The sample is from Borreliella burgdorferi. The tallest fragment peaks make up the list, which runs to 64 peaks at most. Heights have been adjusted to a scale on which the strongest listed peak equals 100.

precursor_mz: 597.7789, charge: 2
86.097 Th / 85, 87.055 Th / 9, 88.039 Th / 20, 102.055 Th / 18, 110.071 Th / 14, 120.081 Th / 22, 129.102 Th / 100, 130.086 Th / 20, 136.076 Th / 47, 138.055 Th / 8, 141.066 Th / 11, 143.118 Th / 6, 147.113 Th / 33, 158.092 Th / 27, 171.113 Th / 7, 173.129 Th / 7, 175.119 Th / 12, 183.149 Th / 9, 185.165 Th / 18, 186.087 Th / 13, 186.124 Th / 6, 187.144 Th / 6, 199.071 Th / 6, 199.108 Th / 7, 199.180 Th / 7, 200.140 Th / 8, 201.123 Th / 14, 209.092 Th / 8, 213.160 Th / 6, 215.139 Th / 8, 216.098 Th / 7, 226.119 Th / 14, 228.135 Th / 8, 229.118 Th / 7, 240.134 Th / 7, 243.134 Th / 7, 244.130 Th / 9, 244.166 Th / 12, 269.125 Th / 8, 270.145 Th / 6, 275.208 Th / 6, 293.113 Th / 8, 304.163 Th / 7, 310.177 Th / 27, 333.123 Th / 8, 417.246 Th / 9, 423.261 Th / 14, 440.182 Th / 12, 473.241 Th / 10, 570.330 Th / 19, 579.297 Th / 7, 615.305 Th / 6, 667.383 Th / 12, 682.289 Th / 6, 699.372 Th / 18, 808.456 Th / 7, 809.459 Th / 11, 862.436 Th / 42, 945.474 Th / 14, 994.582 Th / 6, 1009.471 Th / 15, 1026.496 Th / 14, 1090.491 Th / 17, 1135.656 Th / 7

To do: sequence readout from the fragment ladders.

The precursor ion at m/z 597.7789 carries charge 2+, so its neutral mass is 1193.543 Da.

y ladder, read from the C-terminal end, beginning with water plus a proton (19.018):
y1 147.113: +128.095 = K
y2 310.177: +163.064 = Y
y3 423.261: +113.084 = L/I
y4 570.330: +147.069 = F
y5 699.372: +129.042 = E
y6 862.436: +163.064 = Y
y7 1009.471: +147.035 = M(+15.99)
What remains between the final y ion and the whole peptide (MH+)? 185.08 = a gap consistent with A + N, or G + Q

b ladder (N-terminus first), start = proton (1.007):
b2 186.087: +185.080 = a gap consistent with A + N, or G + Q
b3 333.123: +147.036 = M(+15.99)

What the steps support is [185.080]M[Oxidation]YEFLYK; they leave the rest open. L is written for L/I.

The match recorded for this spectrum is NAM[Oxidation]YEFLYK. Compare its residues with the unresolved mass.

- NA: calculated 185.080, observed 185.080
The peptide's calculated mass is 1193.543 Da.

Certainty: 0.99
Marked peaks: 129.10 [y1-H2O] | 86.10 [imm(L/I)] | 136.08 [imm(Y)] | 862.44 [y6] | 147.11 [y1] | 158.09 [a2] | 310.18 [y2] | 120.08 [imm(F)] | 130.09 [y1-NH3] | 570.33 [y4] | 699.37 [y5] | 102.06 [imm(E)] | 1009.47 [y7] | 945.47 [y7-CH4SO] | 423.26 [y3] | 186.09 [b2] | 440.18 [int YEF] | 87.06 [a1] | 293.11 [int YE] | 333.12 [b3] | 269.13 [b3-CH4SO]